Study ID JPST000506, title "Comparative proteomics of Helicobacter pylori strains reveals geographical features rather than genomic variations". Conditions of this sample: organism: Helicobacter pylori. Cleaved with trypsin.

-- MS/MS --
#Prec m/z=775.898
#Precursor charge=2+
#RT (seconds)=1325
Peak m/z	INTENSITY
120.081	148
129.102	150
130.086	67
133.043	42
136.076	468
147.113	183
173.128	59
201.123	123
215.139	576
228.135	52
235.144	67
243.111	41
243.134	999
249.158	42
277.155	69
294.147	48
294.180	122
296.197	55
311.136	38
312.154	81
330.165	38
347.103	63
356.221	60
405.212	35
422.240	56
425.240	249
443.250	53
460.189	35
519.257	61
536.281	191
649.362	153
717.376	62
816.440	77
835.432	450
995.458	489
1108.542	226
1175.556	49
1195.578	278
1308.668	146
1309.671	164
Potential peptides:
1. IELSLC[Carbamidomethyl]GEINQFK | 60%
2. IEISLC[Carbamidomethyl]GEINQFK | 35%
The sequence fits with Ile and with Leu.
Observed mass: 1549.781 Da
Fragment annotation (best match): imm(F) 120.081 | y1-H2O 129.102 | y1-NH3 130.086 | imm(C(cam)) 133.043 | y1 147.113 | int(LS-CO) 173.128 | int(LS) 201.123 | a2 215.139 | int(IN) 228.135 | int(NQ) 243.111 | b2 243.134 | y2-NH3 277.155 | y2 294.180 | int(ELS-H2O) 312.154 | int(ELS) 330.165 | int(C[Carbamidomethyl]GE) 347.103 | b3 356.221 | y3-NH3 405.212 | y3 422.240 | b4-H2O 425.240 | b4 443.250 | int(LC[Carbamidomethyl]GE) 460.189 | y4-NH3 519.257 | y4 536.281 | y5 649.362 | y7 835.432 | y8 995.458 | y9 1108.542 | y10 1195.578 | y11 1308.668 | y11 13C 1309.671